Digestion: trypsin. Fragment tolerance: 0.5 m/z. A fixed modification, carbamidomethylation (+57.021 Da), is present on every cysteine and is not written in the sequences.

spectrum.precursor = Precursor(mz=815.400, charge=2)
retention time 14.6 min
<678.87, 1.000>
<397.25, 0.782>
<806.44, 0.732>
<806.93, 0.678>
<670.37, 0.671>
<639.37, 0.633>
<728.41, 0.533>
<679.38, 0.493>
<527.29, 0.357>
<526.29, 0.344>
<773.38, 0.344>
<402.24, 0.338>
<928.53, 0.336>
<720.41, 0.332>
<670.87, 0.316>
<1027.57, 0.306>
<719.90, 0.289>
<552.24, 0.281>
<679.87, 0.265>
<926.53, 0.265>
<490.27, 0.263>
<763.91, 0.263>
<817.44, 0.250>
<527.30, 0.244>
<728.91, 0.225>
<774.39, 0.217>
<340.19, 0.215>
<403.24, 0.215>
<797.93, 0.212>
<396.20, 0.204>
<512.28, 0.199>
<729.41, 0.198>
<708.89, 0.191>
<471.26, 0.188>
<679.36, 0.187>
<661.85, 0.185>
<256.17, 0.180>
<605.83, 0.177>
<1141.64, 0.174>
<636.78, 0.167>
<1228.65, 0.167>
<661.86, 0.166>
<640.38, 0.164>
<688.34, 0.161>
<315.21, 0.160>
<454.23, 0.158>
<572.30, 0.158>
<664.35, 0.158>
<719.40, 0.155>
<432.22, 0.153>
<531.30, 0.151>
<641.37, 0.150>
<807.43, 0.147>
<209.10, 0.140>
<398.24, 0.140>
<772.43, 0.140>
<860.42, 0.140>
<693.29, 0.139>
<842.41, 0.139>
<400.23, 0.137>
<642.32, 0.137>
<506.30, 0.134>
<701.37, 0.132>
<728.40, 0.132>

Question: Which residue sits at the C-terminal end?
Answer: Lysine, symbol K.

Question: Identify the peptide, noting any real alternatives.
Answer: SSVQSNTSSILESYK, firm, 99%

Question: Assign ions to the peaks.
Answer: 256.17 b3-18; 397.25 y3; 398.24 y3 M+1; 402.24 b4; 471.26 b5-18; 526.29 y4; 639.37 y5; 640.38 y5 M+1; 678.87 y12^2; 728.41 y13^2; 773.38 b8-18; 806.44 precursor-18^2; 860.42 b9-18; 926.53 y8; 1027.57 y9; 1141.64 y10; 1228.65 y11